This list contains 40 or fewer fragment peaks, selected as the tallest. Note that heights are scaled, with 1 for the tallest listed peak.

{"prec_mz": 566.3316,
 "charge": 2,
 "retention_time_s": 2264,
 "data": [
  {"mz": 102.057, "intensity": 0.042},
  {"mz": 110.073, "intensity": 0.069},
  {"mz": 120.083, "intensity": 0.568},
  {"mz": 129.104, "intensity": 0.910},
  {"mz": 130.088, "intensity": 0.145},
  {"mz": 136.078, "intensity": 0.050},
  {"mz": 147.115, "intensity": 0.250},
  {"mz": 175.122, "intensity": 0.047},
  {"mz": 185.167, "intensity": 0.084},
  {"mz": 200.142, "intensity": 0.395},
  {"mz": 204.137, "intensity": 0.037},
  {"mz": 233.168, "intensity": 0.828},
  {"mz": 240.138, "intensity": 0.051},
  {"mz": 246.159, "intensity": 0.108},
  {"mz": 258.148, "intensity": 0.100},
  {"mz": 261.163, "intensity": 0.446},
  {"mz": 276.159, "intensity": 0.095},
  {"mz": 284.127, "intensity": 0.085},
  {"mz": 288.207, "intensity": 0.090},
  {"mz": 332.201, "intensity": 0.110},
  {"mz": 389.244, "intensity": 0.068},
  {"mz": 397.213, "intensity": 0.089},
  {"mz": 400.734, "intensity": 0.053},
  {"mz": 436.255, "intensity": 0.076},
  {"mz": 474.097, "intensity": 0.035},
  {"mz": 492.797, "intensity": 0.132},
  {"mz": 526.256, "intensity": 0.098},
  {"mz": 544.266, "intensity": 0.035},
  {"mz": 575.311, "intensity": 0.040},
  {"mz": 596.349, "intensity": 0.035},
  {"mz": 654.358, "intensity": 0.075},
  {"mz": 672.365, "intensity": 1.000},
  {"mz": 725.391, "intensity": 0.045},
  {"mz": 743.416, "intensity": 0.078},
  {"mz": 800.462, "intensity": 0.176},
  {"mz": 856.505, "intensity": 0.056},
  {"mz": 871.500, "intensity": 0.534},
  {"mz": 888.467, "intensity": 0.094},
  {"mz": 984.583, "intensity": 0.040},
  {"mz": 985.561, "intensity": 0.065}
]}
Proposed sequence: FLAKPGEIEK
How sure: 99%
Monoisotopic mass: 1130.6336 Da; Error: +13.3 ppm; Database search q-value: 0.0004; Order not shown by the fragments: G6-E7
Fragment annotation: 102.06 immonium E, 120.08 immonium F, 129.10 y1-H2O+, 130.09 y1-NH3+, 147.12 y1+, 200.14 internal AK, 233.17 a2+, 258.15 y2-H2O+, 261.16 b2+, 276.16 y2+, 284.13 internal PGE, 332.20 b3+, 389.24 y3+, 397.21 internal PGEI, 400.73 y7++, 436.26 y8++, 492.80 y9++, 526.26 internal PGEIE, 575.31 y5+, 654.36 y6-H2O+, 672.37 y6+, 743.42 b7+, 800.46 y7+, 856.51 b8+, 871.50 y8+, 984.58 y9+

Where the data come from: Enzymatic digestion was performed using trypsin. Instrument used: Q Exactive HF-X. Fragmentation used: HCD.